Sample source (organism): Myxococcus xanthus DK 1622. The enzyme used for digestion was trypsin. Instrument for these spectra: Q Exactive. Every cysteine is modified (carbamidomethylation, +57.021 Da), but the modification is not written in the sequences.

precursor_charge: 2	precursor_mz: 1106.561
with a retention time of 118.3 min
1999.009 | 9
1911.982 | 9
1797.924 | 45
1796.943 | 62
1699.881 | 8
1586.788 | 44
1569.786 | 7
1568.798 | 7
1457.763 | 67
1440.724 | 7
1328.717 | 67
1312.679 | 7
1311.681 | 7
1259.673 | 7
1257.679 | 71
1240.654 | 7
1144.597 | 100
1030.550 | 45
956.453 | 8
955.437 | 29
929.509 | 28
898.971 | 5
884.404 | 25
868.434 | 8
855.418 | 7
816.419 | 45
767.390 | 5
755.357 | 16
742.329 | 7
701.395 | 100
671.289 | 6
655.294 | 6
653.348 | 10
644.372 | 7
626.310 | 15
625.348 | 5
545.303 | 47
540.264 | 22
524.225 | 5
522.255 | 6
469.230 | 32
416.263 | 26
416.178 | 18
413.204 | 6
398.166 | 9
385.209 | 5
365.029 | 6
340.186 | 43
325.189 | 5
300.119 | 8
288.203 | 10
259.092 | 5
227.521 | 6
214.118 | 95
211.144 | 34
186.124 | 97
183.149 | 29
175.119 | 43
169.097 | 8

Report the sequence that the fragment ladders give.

For the precursor at m/z 1106.561 in charge state 2+, the neutral mass is 2211.107 Da.

Here is the y series, read from the C-terminus and starting from water plus a proton (19.018):
y1 175.119: +156.101 = R
y2 288.203: +113.084 = L/I
y3 416.263: +128.060 = Q
y4 545.303: +129.040 = E
y5 644.372: +99.069 = V
y6 701.395: +57.023 = G
y7 816.419: +115.024 = tentatively D
y8 929.509: +113.090 = L/I
y9 1030.550: +101.041 = T
y10 1144.597: +114.047 = N
y11 1257.679: +113.082 = L/I
y12 1328.717: +71.038 = A
y13 1457.763: +129.046 = E
y14 1586.788: +129.025 = E
y15 1699.881: +113.093 = L/I
y16 1796.943: +97.062 = P
y17 1911.982: +115.039 = D
y18 1999.009: +87.027 = S
From the last y ion to the intact peptide (MH+): 213.11 = possibly G + R, or N + V (order not shown)

Series: b; read from: N-terminus; start: a proton (1.007):
b2 214.118: +213.111 = possibly G + R, or N + V (order not shown)
b4 416.178: +202.060 = possibly A + M, or D + S (order not shown)
b6 626.310: +210.132 = possibly L/I + P (order not shown)
b7 755.357: +129.047 = E
b8 884.404: +129.047 = E
b9 955.437: +71.033 = A

Putting the steps together: <gap 213.111>SDPLEEALNTL<gap 115.024>GVEQLR. This is not a full sequence. Read L as L or I.

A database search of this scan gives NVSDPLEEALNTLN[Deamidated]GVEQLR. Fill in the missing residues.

The gap of 213.111 is NV, calculated 213.111.
The gap of 115.024 is N[Deamidated], calculated 115.027.
Its calculated mass is 2211.102 Da, and the precursor gives 2211.107.

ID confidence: high
Fragment annotation: y1 = 175.119 | y2 = 288.203 | y3 = 416.263 | y4 = 545.303 | y5 = 644.372 | y6 = 701.395 | y7 = 816.419 | y8 = 929.509 | y9 = 1030.550 | y10 = 1144.597 | y11 = 1257.679 | y12 = 1328.717 | y13 = 1457.763 | y14 = 1586.788 | y15 = 1699.881 | y16 = 1796.943 | y16^2+ = 898.971 | y17 = 1911.982 | y18 = 1999.009 | b2 = 214.118 | b4 = 416.178 | b6 = 626.310 | b7 = 755.357 | b8 = 884.404 | b9 = 955.437 | y11-17 = 1240.654 | y12-17 = 1311.681 | y13-17 = 1440.724 | y14-18 = 1568.798 | y14-17 = 1569.786 | b4-18 = 398.166 | a2 = 186.124 | internal PL-28 = 183.149 | internal PL = 211.144 | internal EE = 259.092 | internal SDP = 300.119 | internal PLE = 340.186 | internal LN[Deamidated]GV = 385.209 | internal SDPL = 413.204 | internal PLEE = 469.230 | internal PLEEA = 540.264 | internal PLEEAL = 653.348 | y12-17 iso1 = 1312.679